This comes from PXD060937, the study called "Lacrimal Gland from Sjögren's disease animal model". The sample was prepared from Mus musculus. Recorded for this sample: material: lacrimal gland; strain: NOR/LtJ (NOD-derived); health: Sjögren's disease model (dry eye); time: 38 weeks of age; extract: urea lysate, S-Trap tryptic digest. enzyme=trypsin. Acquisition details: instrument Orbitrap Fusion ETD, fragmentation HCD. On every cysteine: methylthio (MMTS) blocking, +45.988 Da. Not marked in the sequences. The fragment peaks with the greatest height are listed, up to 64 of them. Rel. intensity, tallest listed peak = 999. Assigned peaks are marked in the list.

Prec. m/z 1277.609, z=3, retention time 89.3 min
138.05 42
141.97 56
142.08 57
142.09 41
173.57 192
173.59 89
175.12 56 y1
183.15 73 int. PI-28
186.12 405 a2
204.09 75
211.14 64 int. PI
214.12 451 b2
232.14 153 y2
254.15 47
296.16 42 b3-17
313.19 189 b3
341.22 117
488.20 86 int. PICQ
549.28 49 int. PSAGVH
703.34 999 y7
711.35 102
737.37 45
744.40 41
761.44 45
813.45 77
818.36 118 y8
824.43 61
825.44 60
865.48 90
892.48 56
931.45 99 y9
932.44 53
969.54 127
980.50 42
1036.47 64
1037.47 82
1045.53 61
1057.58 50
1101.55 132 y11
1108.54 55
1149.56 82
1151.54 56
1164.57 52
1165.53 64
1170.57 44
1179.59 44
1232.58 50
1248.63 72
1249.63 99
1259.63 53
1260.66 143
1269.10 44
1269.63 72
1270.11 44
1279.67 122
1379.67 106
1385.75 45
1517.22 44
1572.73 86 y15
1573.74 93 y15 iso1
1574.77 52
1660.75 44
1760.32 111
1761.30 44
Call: NVVPICQPSAGVHIVMPGYYSPENMGLLDPATSDGR
Estimated confidence: very likely, 90%
Modifications: only the fixed ones | Explained intensity: 48% | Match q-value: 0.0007 | Source protein: Glycerol-3-phosphate dehydrogenase, mitochondrial (Gpd2, Q64521) | Position in protein: 304-339 | Residues the ladder does not order: N1-V2, P4-S21, P22-M25, G26-L27, P30-D34